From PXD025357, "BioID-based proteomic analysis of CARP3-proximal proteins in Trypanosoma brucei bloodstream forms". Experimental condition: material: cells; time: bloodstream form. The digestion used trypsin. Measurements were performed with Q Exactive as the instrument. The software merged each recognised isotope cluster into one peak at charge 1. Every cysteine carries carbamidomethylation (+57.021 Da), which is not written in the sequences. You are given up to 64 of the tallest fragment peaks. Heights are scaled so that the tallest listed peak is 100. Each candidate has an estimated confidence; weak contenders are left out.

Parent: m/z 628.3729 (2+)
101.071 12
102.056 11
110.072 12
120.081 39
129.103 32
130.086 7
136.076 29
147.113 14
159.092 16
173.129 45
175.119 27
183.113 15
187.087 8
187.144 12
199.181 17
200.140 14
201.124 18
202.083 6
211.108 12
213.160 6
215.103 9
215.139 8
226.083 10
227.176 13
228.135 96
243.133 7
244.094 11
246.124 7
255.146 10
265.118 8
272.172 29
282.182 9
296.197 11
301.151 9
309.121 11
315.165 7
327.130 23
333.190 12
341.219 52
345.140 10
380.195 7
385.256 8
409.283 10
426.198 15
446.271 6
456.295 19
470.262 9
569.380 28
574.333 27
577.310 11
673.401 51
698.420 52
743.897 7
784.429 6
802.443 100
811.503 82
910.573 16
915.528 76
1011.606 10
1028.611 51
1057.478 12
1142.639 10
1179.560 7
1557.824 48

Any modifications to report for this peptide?
No.

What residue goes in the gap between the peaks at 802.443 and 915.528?
The spacing of 113.085 matches leucine or isoleucine (L/I), whose residue mass is 113.084.

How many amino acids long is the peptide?
Residue count: 11.

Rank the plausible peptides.
INLLEVQIASR (99%)

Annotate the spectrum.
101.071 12 imm(Q)
102.056 11 imm(E)
110.072 12 none
120.081 39 none
129.103 32 none
130.086 7 none
136.076 29 none
147.113 14 none
159.092 16 none
173.129 45 none
175.119 27 y1
183.113 15 none
187.087 8 none
187.144 12 none
199.181 17 none
200.140 14 a2
201.124 18 none
202.083 6 none
211.108 12 b2-NH3
213.160 6 none
215.103 9 none
215.139 8 none
226.083 10 none
227.176 13 none
228.135 96 b2
243.133 7 none
244.094 11 none
246.124 7 none
255.146 10 none
265.118 8 none
272.172 29 none
282.182 9 none
296.197 11 none
301.151 9 none
309.121 11 none
315.165 7 none
327.130 23 none
333.190 12 y3
341.219 52 b3
345.140 10 none
380.195 7 none
385.256 8 none
409.283 10 none
426.198 15 none
446.271 6 y4
456.295 19 none
470.262 9 internal NLLE
569.380 28 none
574.333 27 y5
577.310 11 none
673.401 51 y6
698.420 52 none
743.897 7 none
784.429 6 y7-H2O
802.443 100 y7
811.503 82 none
910.573 16 none
915.528 76 y8
1011.606 10 none
1028.611 51 y9
1057.478 12 none
1142.639 10 none
1179.560 7 none
1557.824 48 none